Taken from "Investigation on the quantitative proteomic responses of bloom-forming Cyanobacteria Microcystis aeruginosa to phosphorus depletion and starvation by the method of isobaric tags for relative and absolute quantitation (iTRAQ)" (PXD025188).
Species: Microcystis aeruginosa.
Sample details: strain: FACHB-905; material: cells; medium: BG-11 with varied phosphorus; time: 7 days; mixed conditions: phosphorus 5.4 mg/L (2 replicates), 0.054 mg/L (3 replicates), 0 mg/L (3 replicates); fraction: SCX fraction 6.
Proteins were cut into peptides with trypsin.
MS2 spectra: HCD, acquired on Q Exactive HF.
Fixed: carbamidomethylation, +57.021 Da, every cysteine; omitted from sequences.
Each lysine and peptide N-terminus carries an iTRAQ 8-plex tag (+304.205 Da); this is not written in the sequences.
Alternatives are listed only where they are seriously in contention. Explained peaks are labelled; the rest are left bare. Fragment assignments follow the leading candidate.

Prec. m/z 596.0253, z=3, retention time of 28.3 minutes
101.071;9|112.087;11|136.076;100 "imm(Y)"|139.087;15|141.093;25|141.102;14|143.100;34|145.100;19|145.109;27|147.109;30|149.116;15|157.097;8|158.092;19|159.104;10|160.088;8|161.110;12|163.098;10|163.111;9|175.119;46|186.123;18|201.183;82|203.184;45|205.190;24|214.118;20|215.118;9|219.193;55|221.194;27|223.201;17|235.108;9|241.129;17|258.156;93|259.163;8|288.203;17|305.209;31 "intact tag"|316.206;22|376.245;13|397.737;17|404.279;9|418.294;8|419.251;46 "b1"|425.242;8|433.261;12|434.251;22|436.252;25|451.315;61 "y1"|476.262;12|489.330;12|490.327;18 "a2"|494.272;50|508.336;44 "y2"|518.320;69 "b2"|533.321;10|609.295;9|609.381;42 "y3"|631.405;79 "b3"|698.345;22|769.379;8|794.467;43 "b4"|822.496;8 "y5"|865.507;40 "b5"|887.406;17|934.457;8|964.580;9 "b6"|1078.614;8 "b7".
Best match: NVLYAVNVTGK, probability 99%
Matched intensity: 36%; Bonds covered: 10 of 10; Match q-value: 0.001; Protein's organism: Microcystis aeruginosa; Precursor neutral mass: 1785.054 Da; Residues the ladder does not order: none